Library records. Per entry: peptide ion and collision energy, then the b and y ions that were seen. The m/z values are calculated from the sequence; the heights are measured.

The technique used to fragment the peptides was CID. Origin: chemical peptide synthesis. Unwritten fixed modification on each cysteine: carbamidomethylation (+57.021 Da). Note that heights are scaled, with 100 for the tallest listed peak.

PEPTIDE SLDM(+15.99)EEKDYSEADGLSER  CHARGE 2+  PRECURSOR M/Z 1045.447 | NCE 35
304.162[2] (y2), 316.150[1] (b3), 391.194[8] (y3), 463.186[2] (b4), 482.223[1] (y9++), 504.278[3] (y4), 561.299[100] (y5), 564.232[1] (b9++),
592.228[2] (b5), 621.268[1] (y11++), 672.269[1] (b11++), 676.326[13] (y6), 685.315[4] (y12++), 707.788[1] (b12++), 721.271[6] (b6), 747.363[26] (y7),
749.836[4] (y13++), 765.301[1] (b13++), 849.366[3] (b7), 850.354[2] (b15++), 876.406[13] (y8), 887.875[47] (y15++), 945.389[23] (y16++), 958.391[1] (b17++),
963.438[37] (y9), 964.393[40] (b8), 1126.501[47] (y10), 1127.456[39] (b9), 1214.488[5] (b10), 1241.528[47] (y11), 1343.531[8] (b11), 1369.623[29] (y12),
1414.568[3] (b12), 1498.666[12] (y13), 1529.595[47] (b13), 1586.616[1] (b14), 1627.708[2] (y14), 1699.700[3] (b15), 1774.744[1] (y15), 1786.732[1] (b16),
1889.771[1] (y16), 1915.775[2] (b17)

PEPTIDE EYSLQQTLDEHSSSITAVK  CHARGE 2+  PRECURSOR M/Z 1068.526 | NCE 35
317.218[4] (y3), 380.145[2] (b3), 418.266[20] (y4), 465.256[1] (y9++), 493.229[1] (b4), 531.350[6] (y5), 587.291[3] (y11++), 618.382[11] (y6),
621.288[9] (b5), 672.807[2] (b11++), 694.357[2] (y13++), 705.414[24] (y7), 716.323[1] (b12++), 749.346[21] (b6), 758.386[10] (y14++), 759.839[1] (b13++),
792.446[56] (y8), 803.355[3] (b14++), 822.415[22] (y15++), 850.394[13] (b7), 910.421[13] (b16++), 922.473[77] (y17++), 929.505[79] (y9), 945.939[21] (b17++),
963.478[13] (b8), 995.474[15] (b18++), 1004.005[29] (y18++), 1058.548[59] (y10), 1078.505[8] (b9), 1173.575[100] (y11), 1207.548[9] (b10), 1286.659[53] (y12),
1344.607[30] (b11), 1387.706[78] (y13), 1431.639[16] (b12), 1515.765[35] (y14), 1518.671[10] (b13), 1605.703[2] (b14), 1643.823[11] (y15), 1718.787[16] (b15),
1756.908[1] (y16), 1819.834[8] (b16), 1890.872[12] (b17), 1989.940[8] (b18)

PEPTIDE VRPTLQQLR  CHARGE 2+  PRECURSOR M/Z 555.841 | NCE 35
175.119[5] (y1), 256.177[19] (b2), 284.184[1] (b5++), 288.203[1] (y2), 329.206[1] (y5++), 348.214[2] (b6++), 412.243[2] (b7++), 416.262[2] (y3),
428.256[15] (y7++), 454.277[2] (b4), 468.785[2] (b8++), 506.307[5] (y8++), 544.320[5] (y4), 567.361[2] (b5), 657.404[5] (y5), 695.420[6] (b6),
758.452[4] (y6), 823.478[8] (b7), 855.505[100] (y7), 936.562[12] (b8), 1011.606[1] (y8)

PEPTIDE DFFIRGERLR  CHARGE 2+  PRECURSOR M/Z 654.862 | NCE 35
263.103[3] (b2), 288.203[5] (y2), 340.182[1] (b5++), 410.171[4] (b3), 433.214[1] (b7++), 444.304[5] (y3), 450.280[1] (y7++), 511.264[5] (b8++),
523.255[6] (b4), 523.815[7] (y8++), 567.806[27] (b9++), 573.347[4] (y4), 597.349[100] (y9++), 630.368[9] (y5), 679.356[5] (b5), 736.378[3] (b6),
786.469[2] (y6), 865.420[10] (b7), 899.553[1] (y7), 1021.521[2] (b8), 1046.622[1] (y8), 1134.605[5] (b9), 1193.690[1] (y9)

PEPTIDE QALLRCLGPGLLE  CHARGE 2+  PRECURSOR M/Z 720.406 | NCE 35
261.145[8] (y2), 313.187[5] (b3), 374.229[1] (y3), 426.271[2] (b4), 431.250[1] (y4), 456.758[1] (b8++), 505.284[1] (b9++), 507.774[1] (y9++),
528.303[54] (y5), 533.795[20] (b10++), 564.316[2] (y10++), 582.372[20] (b5), 585.324[62] (y6), 590.337[98] (b11++), 620.858[5] (y11++), 646.879[100] (b12++),
656.376[2] (y12++), 698.408[7] (y7), 742.403[5] (b6), 855.487[55] (b7), 858.439[8] (y8), 912.508[47] (b8), 1009.561[1] (b9), 1014.540[16] (y9),
1066.583[3] (b10), 1127.624[8] (y10), 1179.667[17] (b11), 1240.708[5] (y11), 1292.751[1] (b12), 1311.745[1] (y12)

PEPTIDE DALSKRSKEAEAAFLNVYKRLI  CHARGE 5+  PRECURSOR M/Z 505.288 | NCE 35
177.132[1] (y4+++), 187.071[21] (b2), 201.147[5] (y3++), 224.466[1] (b6+++), 245.186[2] (y2), 264.509[1] (y6+++), 265.195[1] (y4++), 296.175[1] (b8+++),
300.155[5] (b3), 302.524[1] (y7+++), 336.195[1] (b6++), 339.189[1] (b9+++), 340.218[2] (y8+++), 346.726[13] (y5++), 387.187[3] (b4), 389.241[41] (y9+++),
396.261[8] (y6++), 401.287[14] (y3), 405.882[7] (b11+++), 436.599[9] (y11+++), 453.241[28] (b13+++), 453.282[28] (y7++), 479.614[41] (y12+++), 508.280[1] (b9++),
509.824[34] (y8++), 515.282[17] (b5), 529.382[33] (y4), 539.958[6] (b15+++), 543.799[22] (b10++), 546.307[3] (y14+++), 577.972[14] (b16+++), 608.320[26] (b11++),
610.995[4] (b17+++), 618.877[100] (y10++), 643.839[42] (b12++), 654.395[65] (y11++), 665.350[2] (b18+++), 671.383[6] (b6), 679.357[55] (b13++), 692.445[45] (y5),
712.748[4] (y18+++), 718.917[16] (y12++), 741.758[12] (y19+++), 752.891[13] (b14++), 754.435[9] (y13++), 758.416[2] (b7), 760.082[1] (b20+++), 779.453[1] (y20+++),
791.514[10] (y6), 803.132[1] (y21+++), 809.433[14] (b15++), 818.956[4] (y14++), 866.455[13] (b16++), 886.510[1] (b8), 905.557[6] (y7), 915.989[1] (b17++),
997.521[1] (b18++), 1004.571[1] (y17++), 1015.553[1] (b9), 1018.641[1] (y8), 1068.618[1] (y18++), 1086.590[1] (b10), 1165.709[1] (y9), 1215.633[1] (b11),
1307.783[1] (y11)

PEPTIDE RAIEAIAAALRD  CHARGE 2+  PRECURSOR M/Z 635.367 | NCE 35
228.146[2] (b2), 290.146[2] (y2), 327.700[3] (b6++), 341.230[4] (b3), 363.219[10] (b7++), 365.216[1] (y7++), 398.737[12] (b8++), 403.230[5] (y3),
434.256[5] (b9++), 465.256[1] (y9++), 470.272[27] (b4), 474.267[6] (y4), 490.798[1] (b10++), 541.309[11] (b5), 545.304[11] (y5), 557.317[7] (y11++),
568.849[100] (b11++), 616.341[15] (y6), 654.393[15] (b6), 725.430[22] (b7), 729.425[10] (y7), 796.468[27] (b8), 800.462[44] (y8), 867.505[41] (b9),
929.505[11] (y9), 980.589[24] (b10), 1042.589[19] (y10), 1113.626[26] (y11), 1136.690[1] (b11)

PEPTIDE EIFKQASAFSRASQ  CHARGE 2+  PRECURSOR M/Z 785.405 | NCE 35
234.108[1] (y2), 243.134[3] (b2), 305.146[1] (y3), 390.202[4] (b3), 427.212[1] (y8++), 438.235[1] (b8++), 461.247[6] (y4), 518.297[6] (b4),
548.279[27] (y5), 555.285[1] (b10++), 590.807[22] (y11++), 633.336[12] (b11++), 646.356[15] (b5), 664.341[48] (y12++), 668.854[14] (b12++), 695.347[34] (y6),
712.370[27] (b13++), 717.393[11] (b6), 720.883[17] (y13++), 766.384[27] (y7), 804.425[3] (b7), 853.416[67] (y8), 875.462[5] (b8), 924.453[98] (y9),
1022.531[5] (b9), 1052.512[100] (y10), 1109.563[3] (b10), 1180.607[12] (y11), 1265.664[2] (b11), 1327.675[4] (y12), 1336.701[2] (b12), 1423.733[2] (b13)

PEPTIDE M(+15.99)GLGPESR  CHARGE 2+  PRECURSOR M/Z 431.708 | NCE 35
175.119[1] (y1), 205.064[19] (b2), 244.627[2] (y4++), 262.151[10] (y2), 273.138[1] (y5++), 318.148[46] (b3), 329.680[3] (y6++), 358.190[1] (y7++),
375.170[10] (b4), 391.194[1] (y3), 472.222[1] (b5), 488.246[19] (y4), 545.268[100] (y5), 601.265[4] (b6), 658.352[10] (y6), 688.297[1] (b7),
715.373[5] (y7)

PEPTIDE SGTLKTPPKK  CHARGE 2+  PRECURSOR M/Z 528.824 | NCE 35
244.147[3] (b5++), 246.108[21] (b3), 275.208[22] (y2), 343.198[6] (b7++), 349.732[4] (y6++), 359.193[19] (b4), 372.261[10] (y3), 391.724[3] (b8++),
406.274[14] (y7++), 455.771[16] (b9++), 456.797[34] (y8++), 469.313[74] (y4), 485.308[13] (y9++), 487.287[35] (b5), 570.361[75] (y5), 588.335[72] (b6),
685.388[18] (b7), 698.456[55] (y6), 782.441[55] (b8), 811.540[16] (y7), 910.536[100] (b9), 912.588[5] (y8), 969.609[1] (y9)

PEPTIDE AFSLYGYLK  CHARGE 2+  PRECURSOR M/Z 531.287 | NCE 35
219.113[23] (b2), 260.197[2] (y2), 306.145[7] (b3), 322.176[1] (y5++), 378.718[1] (y6++), 419.229[5] (b4), 422.234[4] (y7++), 423.260[4] (y3),
480.282[16] (y4), 495.768[5] (y8++), 582.292[6] (b5), 639.314[2] (b6), 643.345[34] (y5), 756.429[13] (y6), 802.377[2] (b7), 843.461[100] (y7),
915.461[5] (b8), 990.529[1] (y8)